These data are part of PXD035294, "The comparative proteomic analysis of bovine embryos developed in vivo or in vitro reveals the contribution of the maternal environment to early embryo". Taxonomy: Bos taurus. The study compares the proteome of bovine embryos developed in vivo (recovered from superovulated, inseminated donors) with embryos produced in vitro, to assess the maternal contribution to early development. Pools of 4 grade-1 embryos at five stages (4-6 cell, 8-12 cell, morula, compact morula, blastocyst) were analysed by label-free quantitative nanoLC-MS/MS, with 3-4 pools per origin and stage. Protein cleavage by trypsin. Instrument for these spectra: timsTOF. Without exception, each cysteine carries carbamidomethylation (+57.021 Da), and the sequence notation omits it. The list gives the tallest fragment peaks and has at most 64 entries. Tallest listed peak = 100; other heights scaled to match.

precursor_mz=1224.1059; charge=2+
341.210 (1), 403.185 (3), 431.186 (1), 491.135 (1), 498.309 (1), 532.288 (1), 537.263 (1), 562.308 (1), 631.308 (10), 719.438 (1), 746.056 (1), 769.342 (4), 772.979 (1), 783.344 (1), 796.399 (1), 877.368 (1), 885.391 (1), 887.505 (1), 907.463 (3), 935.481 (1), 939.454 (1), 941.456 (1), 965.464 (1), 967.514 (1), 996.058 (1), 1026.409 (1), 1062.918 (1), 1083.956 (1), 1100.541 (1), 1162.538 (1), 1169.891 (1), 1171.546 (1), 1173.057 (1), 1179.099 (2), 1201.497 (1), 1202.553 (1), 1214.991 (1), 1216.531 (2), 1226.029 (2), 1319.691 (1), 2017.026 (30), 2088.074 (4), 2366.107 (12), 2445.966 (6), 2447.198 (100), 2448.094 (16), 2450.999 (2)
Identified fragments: 631.308 y7+, 907.463 y9+ +YL, 1319.691 y13+, 2017.026 y20+, 2088.074 y21+ +A, 431.186 b6+, 769.342 b10+, 965.464 b12+ +PV, 2447.198 parent+
Candidates:
- SGGSAAPPGSPVYLDLAYLPSGGSAR, 90%
Modifications: none
Molecular formula: C108H167N29O36
Calculated mass: 2446.2129 Da
Precursor error: -6.4 ppm
Intensity explained: 66%
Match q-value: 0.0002
Organism: Bos taurus
Neutral mass: 2446.197 Da